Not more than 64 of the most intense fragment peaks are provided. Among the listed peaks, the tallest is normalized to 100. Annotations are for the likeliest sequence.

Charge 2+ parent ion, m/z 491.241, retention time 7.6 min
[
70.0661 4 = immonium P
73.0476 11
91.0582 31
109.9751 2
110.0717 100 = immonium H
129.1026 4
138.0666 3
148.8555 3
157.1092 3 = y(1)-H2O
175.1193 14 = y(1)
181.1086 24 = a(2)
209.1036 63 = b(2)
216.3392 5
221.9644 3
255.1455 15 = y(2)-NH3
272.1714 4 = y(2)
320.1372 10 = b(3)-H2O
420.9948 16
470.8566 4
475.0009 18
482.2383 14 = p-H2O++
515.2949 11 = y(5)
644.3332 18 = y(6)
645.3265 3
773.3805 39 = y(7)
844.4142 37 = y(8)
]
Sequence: HAEESGVPR
Probability correct: 0.99
Modified residues: none
Calculated mass: 980.4676 Da
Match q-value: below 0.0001
Protein's organism: Frankia alni
Observed mass: 980.467 Da

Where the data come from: Organism of origin: Frankia alni ACN14a. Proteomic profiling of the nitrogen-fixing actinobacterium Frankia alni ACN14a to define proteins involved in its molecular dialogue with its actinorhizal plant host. Peptides were produced with trypsin as the protease. Which instrument? Q Exactive.